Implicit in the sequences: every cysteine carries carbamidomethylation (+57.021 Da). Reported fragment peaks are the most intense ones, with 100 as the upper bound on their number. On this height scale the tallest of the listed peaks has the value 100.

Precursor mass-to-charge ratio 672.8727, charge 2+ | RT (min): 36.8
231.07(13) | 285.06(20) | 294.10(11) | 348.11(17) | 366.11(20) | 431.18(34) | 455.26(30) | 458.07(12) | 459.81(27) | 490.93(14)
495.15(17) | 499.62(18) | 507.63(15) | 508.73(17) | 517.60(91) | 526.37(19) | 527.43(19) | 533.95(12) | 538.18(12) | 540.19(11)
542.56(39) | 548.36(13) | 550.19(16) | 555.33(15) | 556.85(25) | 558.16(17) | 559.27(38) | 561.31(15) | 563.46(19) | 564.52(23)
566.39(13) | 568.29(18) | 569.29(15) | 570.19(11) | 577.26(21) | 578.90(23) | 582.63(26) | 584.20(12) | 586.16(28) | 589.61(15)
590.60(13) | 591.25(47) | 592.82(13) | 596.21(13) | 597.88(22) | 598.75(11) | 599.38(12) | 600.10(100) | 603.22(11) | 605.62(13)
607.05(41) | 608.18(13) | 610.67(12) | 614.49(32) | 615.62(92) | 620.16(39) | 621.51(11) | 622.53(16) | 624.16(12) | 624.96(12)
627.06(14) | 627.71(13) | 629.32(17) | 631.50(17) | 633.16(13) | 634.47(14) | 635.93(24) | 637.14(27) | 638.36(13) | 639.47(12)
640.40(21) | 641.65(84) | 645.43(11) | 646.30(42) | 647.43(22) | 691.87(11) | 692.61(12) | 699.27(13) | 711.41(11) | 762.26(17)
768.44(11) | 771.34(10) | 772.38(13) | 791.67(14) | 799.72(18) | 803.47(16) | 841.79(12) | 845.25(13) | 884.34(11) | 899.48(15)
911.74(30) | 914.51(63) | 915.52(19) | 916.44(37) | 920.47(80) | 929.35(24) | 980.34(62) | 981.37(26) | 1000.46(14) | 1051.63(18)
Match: DRVSKISKHFQ, 0.99
Modified residues: none
Calculated mass: 1343.7310 Da
Error: -0.1 ppm
Cleavages seen: 5 of 10
Neutral mass: 1343.731 Da
Residues whose order the peaks leave open: R2-I6, F10-Q11
Fragment assignments: 294.10 [y2], 431.18 [y3], 559.27 [y4], 568.29 [b5-H2O], 615.62 [y10²⁺], 629.32 [y5-NH3], 646.30 [y5], 647.43 [y5 13C], 768.44 [b7-H2O], 914.51 [b8], 915.52 [b8 13C], 1051.63 [b9]

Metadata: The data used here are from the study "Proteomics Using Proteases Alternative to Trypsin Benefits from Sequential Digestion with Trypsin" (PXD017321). Taxon: Schizosaccharomyces pombe OY26. The sample: strain: oy26; material: whole cell lysate; extract: in-gel digest with AspN. Proteolysis: Asp-N. For these measurements the instrument was LTQ Orbitrap Elite and fragmentation was done by CID. Expect fragment mass errors of up to 0.5 m/z.